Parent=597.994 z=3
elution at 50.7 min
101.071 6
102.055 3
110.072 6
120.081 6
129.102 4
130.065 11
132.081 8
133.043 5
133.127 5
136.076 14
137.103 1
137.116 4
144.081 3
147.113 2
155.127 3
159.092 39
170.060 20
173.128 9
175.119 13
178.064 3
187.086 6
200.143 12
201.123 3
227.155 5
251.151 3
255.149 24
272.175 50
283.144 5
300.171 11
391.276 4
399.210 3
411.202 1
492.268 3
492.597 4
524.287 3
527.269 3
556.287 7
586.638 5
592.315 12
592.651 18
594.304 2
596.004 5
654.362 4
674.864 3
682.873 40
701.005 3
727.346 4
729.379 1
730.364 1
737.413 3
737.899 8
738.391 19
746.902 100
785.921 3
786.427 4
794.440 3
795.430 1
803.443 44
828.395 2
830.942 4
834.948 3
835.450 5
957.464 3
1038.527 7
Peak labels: 175.12 = y1 +R, 399.21 = y3 +SH, 527.27 = y4 +Q, 727.35 = y6 +EA, 828.40 = y7 +T, 1038.53 = y9 +PL, 654.36 = y11++ +LR, 682.87 = y12++ +G, 746.90 = y13++ +Q, 803.44 = y14++ +L, 300.17 = b2 +WL, 737.90 = y13-H2O++, 738.39 = y13-NH3++, 794.44 = y14-H2O++, 411.20 = b3-NH3, 737.41 = b6-NH3, 272.18 = a2, 592.32 = precursor-NH3+++, 101.07 = immonium Q, 102.06 = immonium E, 110.07 = immonium H, 159.09 = immonium W, 592.65 = precursor-NH3+++ 13C
First choice: WLQGLRPLTEAQSHR
Estimated confidence: 99%
Alternative assignments: none
PTMs: none | Chemical formula: C79H126N26O22 | Intensity explained: 64% | Protein match: Ral guanine nucleotide dissociation stimulator-like 2 (RGL2, O15211) | Taxon: Homo sapiens | Neutral mass: 1790.960 Da

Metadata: Sampled organism(s): Homo sapiens. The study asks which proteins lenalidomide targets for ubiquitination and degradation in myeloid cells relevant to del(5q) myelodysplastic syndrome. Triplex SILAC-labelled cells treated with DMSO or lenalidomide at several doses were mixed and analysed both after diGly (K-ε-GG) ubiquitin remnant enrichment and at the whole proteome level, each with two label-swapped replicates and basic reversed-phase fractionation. Experimental condition: extract: whole proteome; method: triplex SILAC (light/medium/heavy), basic reversed-phase fractionation, Q Exactive; silac mix: light DMSO, medium lenalidomide 1 uM, heavy lenalidomide 10 uM; fraction: 02. Digestion of the proteins employed trypsin. Fragmented using HCD.